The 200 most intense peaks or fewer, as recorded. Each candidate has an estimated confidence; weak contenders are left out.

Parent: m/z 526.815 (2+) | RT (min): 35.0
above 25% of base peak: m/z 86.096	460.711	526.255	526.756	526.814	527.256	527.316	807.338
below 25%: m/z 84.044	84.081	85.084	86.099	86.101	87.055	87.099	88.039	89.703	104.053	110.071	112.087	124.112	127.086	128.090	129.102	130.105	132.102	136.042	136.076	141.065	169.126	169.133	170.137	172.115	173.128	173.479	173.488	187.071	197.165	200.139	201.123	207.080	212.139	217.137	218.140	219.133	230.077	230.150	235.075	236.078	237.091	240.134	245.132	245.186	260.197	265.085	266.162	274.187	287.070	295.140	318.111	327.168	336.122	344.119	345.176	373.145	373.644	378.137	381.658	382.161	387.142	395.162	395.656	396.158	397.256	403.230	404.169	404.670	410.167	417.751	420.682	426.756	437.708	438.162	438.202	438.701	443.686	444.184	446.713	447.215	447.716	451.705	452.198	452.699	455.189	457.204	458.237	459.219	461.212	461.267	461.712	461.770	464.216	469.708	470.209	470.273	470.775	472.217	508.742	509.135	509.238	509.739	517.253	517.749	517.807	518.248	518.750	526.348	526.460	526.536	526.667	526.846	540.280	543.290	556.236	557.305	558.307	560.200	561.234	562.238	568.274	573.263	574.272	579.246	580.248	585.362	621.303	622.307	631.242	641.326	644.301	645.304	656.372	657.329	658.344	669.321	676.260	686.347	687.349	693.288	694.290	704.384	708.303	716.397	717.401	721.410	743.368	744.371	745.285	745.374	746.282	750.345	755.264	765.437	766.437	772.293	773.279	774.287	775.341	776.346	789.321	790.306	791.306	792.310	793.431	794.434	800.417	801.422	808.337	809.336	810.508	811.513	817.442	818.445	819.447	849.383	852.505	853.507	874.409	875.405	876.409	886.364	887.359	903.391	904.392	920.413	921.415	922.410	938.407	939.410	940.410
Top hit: SLGERIHKL
Confidence in the match: 0.98
Molecular formula: C46H81N15O13 | Share of listed intensity explained: 28% | Species: Homo sapiens | Precursor neutral mass: 1051.615 Da | Residues the ladder does not order: S1-L2, G3-R5
Identified fragments: 86.096 -> immonium L/I, 526.814 -> prec++, 527.316 -> prec++ iso1, 84.081 -> immonium K-NH3, 132.102 -> y1, 173.128 -> a2, 461.267 -> b8++, 852.505 -> y7, 793.431 -> b7, 110.071 -> immonium H, 230.150 -> a3, 260.197 -> y2, 543.290 -> b5, 765.437 -> a7, 794.434 -> b7 iso1, 201.123 -> b2, 853.507 -> y7 iso1, 461.770 -> b8++ iso1, 517.807 -> prec-H2O++, 397.256 -> y3, 240.134 -> b3-H2O, 426.756 -> y7++, 417.751 -> y7-H2O++, 84.044 -> immonium E-H2O, 766.437 -> a7 iso1, 656.372 -> b6, 112.087 -> immonium R-NH3, 85.084 -> immonium K-NH3 iso1

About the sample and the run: The biological source of the sample is Homo sapiens. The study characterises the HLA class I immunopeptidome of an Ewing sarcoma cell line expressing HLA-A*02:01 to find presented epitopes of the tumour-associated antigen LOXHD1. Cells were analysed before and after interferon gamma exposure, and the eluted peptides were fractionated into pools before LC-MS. Recorded for this sample: run type: fraction series; strain: SK-N-MC expressing HLA-A*02:01; material: cells; health: Ewing sarcoma; treatment: interferon gamma; dose: 100 IU/mL; time: 24 h; extract: HLA class I peptides (bb7.2 immunoprecipitation); fraction: 6. No protease step here; the peptides were measured undigested. Data were collected with HCD fragmentation on Orbitrap Fusion.